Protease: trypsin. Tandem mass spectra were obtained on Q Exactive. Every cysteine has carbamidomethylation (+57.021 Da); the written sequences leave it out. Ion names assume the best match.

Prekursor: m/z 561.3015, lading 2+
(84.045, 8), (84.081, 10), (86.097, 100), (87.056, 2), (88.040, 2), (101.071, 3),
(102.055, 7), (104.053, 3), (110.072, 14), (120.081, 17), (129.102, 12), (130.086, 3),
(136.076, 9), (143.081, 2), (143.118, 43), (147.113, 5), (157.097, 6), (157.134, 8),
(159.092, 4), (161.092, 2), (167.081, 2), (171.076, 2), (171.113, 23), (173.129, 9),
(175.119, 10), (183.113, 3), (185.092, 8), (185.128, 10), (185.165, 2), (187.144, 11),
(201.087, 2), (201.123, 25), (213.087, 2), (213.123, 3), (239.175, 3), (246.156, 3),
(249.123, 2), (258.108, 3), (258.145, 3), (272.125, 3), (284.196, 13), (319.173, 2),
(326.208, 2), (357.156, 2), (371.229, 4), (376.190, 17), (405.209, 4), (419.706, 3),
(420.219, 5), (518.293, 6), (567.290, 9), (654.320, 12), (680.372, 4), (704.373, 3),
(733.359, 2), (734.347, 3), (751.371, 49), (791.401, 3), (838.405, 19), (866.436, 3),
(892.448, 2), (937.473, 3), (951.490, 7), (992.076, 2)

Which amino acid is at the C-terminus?
That is arginine (R).

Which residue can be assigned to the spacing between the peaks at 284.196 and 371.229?
Spacing 87.033 -> serine (S), residue mass 87.032.

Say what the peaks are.
immonium L/I at 86.097, y7 at 751.371, a2 at 143.118, LS internal at 201.123, b2 at 171.113, y8 at 838.405, y7(2+) at 376.190, immonium F at 120.081, b3 at 284.196, y6 at 654.320, y1 at 175.119, y5 at 567.290, LS-28 internal at 173.129, SP internal at 185.092, y9 at 951.490, SP-28 internal at 157.097, y4 at 420.219, b4 at 371.229, y8(2+) at 419.706, SPS internal at 272.125, LS-18 internal at 183.113, y7-17 at 734.347, SP-18 internal at 167.081, y7-18 at 733.359, FT internal at 249.123, y3 at 319.173

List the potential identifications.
{"GILSPSFTSGR": "99%"}
Likely co-fragmented peptide: EVTSWITER/2 at m/z 560.78, with y3 at 405.209, y4 at 518.293, y5 at 704.373, y6 at 791.401, y7 at 892.448